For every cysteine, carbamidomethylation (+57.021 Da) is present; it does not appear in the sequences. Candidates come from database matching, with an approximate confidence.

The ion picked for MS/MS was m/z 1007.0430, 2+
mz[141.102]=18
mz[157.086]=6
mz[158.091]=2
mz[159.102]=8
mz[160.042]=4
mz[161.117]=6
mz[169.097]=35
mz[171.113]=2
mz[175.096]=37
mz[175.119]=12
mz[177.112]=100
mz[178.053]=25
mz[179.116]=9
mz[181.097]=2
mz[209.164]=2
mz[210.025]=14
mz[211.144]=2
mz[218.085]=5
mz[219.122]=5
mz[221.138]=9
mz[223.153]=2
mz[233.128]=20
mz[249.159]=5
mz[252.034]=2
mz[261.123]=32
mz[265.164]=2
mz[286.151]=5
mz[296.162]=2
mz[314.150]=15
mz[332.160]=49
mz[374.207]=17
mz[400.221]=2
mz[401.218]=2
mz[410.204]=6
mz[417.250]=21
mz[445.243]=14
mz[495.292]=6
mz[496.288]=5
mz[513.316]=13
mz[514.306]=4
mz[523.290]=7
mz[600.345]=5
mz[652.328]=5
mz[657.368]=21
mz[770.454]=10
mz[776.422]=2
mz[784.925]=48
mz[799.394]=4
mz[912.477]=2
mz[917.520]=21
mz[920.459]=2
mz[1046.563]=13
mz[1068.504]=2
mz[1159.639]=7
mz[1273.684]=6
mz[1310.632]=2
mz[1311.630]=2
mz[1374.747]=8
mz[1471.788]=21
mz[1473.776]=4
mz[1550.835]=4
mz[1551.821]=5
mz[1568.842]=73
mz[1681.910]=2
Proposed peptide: APYLPPTNLEFLGSPLQR, very strong
Modifications: none
Monoisotopic mass: 2012.0731 Da
Mass error: -0.8 ppm
Bonds covered: 14 of 17
Measured neutral mass: 2012.071 Da
Peak annotations: 1568.842 y14+ | 332.160 b3+ | 784.925 y14++ | 169.097 b2+ | 261.123 internal PY | 657.368 y6+ | 917.520 y8+ | 417.250 a4+ | 1471.788 y13+ | 233.128 internal PY-CO | 141.102 a2+ | 374.207 internal PYL | 314.150 b3-H2O+ | 445.243 b4+ | 513.316 y4+ | 1046.563 y9+ | 175.119 y1+ | 770.454 y7+ | 1374.747 y12+ | 523.290 internal PPTNL | 1159.639 y10+ | 410.204 internal PPTN | 1273.684 y11+ | 496.288 y4-NH3+ | 286.151 y2-NH3+ | 652.328 internal PPTNLE | 600.345 y5+ | 1551.821 y14-NH3+ | 1550.835 y14-H2O+ | 211.144 internal LP | 1681.910 y15+ | 171.113 internal LG | 296.162 internal PPT | 158.091 y1-NH3+

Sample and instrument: Origin (species): Xenopus laevis. Formaldehyde cross-linked oocyte lysate, Sephacryl S400 size-exclusion, immunoprecipitation of void fractions, tryptic digestion, C18 Sep-Pak desalting; 90 min reversed-phase C18 gradient on Agilent 1200 HPLC with Q Exactive Plus. Sample details: material: oocyte lysate, cross-linked, size-exclusion void-volume fractions; time: stage II oocyte. Digest: trypsin.